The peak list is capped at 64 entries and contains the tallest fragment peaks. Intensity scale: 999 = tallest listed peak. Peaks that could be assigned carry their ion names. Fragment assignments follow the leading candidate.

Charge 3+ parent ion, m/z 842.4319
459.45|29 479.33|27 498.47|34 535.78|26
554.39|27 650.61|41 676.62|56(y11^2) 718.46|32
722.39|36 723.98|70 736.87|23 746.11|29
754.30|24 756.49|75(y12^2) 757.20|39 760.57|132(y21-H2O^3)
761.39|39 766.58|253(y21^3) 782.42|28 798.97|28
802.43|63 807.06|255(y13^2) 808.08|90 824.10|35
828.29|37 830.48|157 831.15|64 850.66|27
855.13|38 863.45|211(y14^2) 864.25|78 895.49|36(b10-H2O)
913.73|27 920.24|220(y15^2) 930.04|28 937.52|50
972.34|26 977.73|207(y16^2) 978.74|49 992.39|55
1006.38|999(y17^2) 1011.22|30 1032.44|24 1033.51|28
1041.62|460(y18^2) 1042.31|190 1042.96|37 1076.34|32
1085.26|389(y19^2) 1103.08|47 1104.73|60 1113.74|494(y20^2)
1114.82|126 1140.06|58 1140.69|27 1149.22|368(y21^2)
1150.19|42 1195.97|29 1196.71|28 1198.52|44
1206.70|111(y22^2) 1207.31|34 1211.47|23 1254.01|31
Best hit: LDAGSAGDIITC[+57.0215]RPFTSLELFNK, secure, 99%
Formula: C111H177N29O36S
Calculated monoisotopic mass: 2524.2632 Da
Share of listed intensity explained: 66%
Bonds covered: 12 of 22
From protein: Probable sugar-binding periplasmic protein (HB770_17045, A0A7G6RKD5)
Taxon: Rhizobium leguminosarum

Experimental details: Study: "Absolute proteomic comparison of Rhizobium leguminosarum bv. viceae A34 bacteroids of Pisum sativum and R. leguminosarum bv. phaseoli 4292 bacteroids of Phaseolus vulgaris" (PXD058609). Sample details: material: root nodule bacteroids. Protease used: trypsin. Tandem mass spectra were obtained on LTQ Orbitrap by means of CID fragmentation. Fragment masses are of low resolution, good to about 0.5 m/z.